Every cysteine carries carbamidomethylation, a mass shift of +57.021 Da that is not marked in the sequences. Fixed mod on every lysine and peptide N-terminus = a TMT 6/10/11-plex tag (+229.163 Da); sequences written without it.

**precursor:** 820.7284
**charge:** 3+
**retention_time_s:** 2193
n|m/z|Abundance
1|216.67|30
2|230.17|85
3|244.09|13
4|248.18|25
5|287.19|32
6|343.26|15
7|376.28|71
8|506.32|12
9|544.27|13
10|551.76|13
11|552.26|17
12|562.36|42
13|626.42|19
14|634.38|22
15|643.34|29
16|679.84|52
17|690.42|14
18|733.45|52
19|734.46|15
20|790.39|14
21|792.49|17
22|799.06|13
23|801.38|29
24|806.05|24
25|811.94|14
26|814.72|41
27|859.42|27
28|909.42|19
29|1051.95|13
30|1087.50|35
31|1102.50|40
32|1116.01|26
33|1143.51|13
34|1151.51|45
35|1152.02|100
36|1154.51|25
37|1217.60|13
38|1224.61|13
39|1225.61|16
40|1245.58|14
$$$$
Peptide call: not identified

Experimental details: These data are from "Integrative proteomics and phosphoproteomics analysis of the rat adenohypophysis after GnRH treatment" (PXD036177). This one is from Rattus norvegicus. Recorded for this sample: material: adenohypophysis; multiplexed conditions: negative control and GnRH (gonadorelin) treated. The protease used was trypsin. The mass spectrometer used was Q Exactive HF, with HCD as the fragmentation method.